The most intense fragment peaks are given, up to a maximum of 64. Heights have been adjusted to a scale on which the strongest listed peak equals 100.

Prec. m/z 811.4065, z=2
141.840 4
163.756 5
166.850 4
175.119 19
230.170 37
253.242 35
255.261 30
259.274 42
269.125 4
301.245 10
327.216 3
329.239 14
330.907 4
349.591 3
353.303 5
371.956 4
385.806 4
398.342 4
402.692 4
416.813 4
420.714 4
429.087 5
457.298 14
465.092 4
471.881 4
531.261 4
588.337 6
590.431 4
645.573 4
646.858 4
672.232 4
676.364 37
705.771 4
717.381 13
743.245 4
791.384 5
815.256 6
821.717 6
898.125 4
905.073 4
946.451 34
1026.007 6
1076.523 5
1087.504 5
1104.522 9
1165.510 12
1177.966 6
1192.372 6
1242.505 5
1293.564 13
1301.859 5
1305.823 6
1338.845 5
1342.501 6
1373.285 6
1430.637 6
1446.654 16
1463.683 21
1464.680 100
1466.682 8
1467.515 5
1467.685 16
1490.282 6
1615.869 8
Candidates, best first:
#1 [TMT6plex]-VQMENDASTIER: 99%
Modifications: a TMT 6/10/11-plex tag on the N-terminus | Chemical formula: C63[13C]4H113N18[15N]O25S | Explained intensity: 34% | Cleavages seen: 8 of 11 | From protein: LTD domain-containing protein (MGAL_10B025541, A0A8B6BUK4) | Neutral mass: 1620.798 Da | Order taken from the database: A7-S8, T9-E11
Identified fragments:
141.840 4 ?
163.756 5 ?
166.850 4 ?
175.119 19 y1
230.170 37 whole tag
253.242 35 ?
255.261 30 ?
259.274 42 ?
269.125 4 ?
301.245 10 a1
327.216 3 ?
329.239 14 b1
330.907 4 ?
349.591 3 ?
353.303 5 ?
371.956 4 ?
385.806 4 ?
398.342 4 ?
402.692 4 ?
416.813 4 ?
420.714 4 ?
429.087 5 ?
457.298 14 b2
465.092 4 ?
471.881 4 ?
531.261 4 ?
588.337 6 b3
590.431 4 ?
645.573 4 ?
646.858 4 ?
672.232 4 ?
676.364 37 y6
705.771 4 ?
717.381 13 b4
743.245 4 ?
791.384 5 y7
815.256 6 ?
821.717 6 ?
898.125 4 ?
905.073 4 ?
946.451 34 b6
1026.007 6 ?
1076.523 5 a8
1087.504 5 b8-NH3
1104.522 9 b8
1165.510 12 y10
1177.966 6 ?
1192.372 6 ?
1242.505 5 ?
1293.564 13 y11
1301.859 5 ?
1305.823 6 ?
1338.845 5 ?
1342.501 6 ?
1373.285 6 ?
1430.637 6 ?
1446.654 16 ?
1463.683 21 ?
1464.680 100 ?
1466.682 8 ?
1467.515 5 ?
1467.685 16 ?
1490.282 6 ?
1615.869 8 ?

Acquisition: Organism: Mytilus galloprovincialis. The sample: run type: fraction series; material: gills; mixed conditions: control, solvent control (acetone) and TDCPP 10 µg/L at 7 and 28 days; extract: high pH reversed-phase peptide fraction; fraction: fraction 1. Enzyme: trypsin. The peptides were measured on LTQ Orbitrap Elite.